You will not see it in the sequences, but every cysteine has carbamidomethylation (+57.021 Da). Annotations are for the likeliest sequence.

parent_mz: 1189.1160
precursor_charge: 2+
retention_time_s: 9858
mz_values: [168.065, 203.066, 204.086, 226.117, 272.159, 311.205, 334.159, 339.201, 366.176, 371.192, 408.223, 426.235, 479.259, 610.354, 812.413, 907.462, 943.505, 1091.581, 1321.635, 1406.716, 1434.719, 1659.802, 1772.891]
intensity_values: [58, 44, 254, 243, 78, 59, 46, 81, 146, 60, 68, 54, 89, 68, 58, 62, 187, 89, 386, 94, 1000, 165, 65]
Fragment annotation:
334.159: y3
943.505: y10
371.192: b4
1091.581: b12
1321.635: b14
1434.719: b15
1772.891: b19
272.159: a3
1406.716: a15
203.066: int SD
226.117: int PGA
339.201: int LPGA
366.176: int HLD
426.235: int PGALS
Likeliest peptide: IADALASAAGHLDDLPGALSALSDL
How sure: good, 90%
Elemental formula: C103H169N27O37 | Calculated monoisotopic mass: 2376.2173 Da | Explained intensity: 74% | Bonds covered: 6 of 24 | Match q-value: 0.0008 | Observed mass: 2376.217 Da | Peptide ends: one end was not made by the enzyme

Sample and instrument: The proteins were cleaved with trypsin. Spectra were acquired on Q Exactive Plus.